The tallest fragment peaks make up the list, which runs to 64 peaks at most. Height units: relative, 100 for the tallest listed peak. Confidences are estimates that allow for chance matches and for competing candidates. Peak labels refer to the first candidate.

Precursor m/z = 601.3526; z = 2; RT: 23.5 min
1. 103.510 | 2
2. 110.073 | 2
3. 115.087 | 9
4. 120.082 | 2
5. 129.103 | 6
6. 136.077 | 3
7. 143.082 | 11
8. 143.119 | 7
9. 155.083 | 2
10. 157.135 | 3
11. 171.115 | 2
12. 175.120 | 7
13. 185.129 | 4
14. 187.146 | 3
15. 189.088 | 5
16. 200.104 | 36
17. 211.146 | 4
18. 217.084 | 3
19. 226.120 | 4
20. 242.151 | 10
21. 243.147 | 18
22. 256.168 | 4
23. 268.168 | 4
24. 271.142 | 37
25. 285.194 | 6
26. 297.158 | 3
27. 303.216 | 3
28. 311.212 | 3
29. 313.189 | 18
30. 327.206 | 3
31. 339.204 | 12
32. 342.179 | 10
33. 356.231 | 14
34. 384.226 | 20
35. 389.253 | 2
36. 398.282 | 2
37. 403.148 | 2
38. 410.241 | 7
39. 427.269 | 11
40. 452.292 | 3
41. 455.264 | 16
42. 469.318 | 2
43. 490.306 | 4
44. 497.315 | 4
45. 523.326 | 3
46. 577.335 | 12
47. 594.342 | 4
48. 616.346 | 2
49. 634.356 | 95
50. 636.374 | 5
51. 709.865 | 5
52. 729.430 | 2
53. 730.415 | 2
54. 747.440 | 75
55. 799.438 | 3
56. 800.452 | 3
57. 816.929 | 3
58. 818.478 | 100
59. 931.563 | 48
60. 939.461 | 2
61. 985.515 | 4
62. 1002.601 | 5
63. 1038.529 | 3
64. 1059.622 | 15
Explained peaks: {"y1 +R": 175.120, "y3 +TL": 389.253, "y4 +T": 490.306, "y5 +S": 577.335, "y6 +G": 634.356, "y7 +L": 747.440, "y8 +A": 818.478, "y9 +L": 931.563, "y10 +A": 1002.601, "y11 +G": 1059.622, "b2 +AA": 143.082, "b3 +G": 200.104, "b4 +A": 271.142, "b5 +L": 384.226, "b6 +A": 455.264, "y6-H2O": 616.346, "y7-H2O": 729.430, "y7-NH3": 730.415, "a2": 115.087, "a4": 243.147, "a5": 356.231, "a6": 427.269, "int(LG-CO)": 143.119, "int(AL-CO)": 157.135, "int(LG)": 171.115, "int(AL)": 185.129, "int(ST)": 189.088, "int(GAL)": 242.151, "int(ALA)": 256.168, "int(AGAL)": 313.189}
Assignment: AAGALALGSTTLR - high
Chemical formula: C51H92N16O17
Share of listed intensity explained: 82%
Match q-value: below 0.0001

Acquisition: Sample conditions: material: cells; genotype: wild type; treatment: electron donor: ethanol; dose: 20 mM; medium: sulfate basal medium with cobalt and vitamin B12; time: mid-exponential phase. Proteolytic enzyme: trypsin. Precursors were fragmented using HCD; instrument: Orbitrap Exploris 480.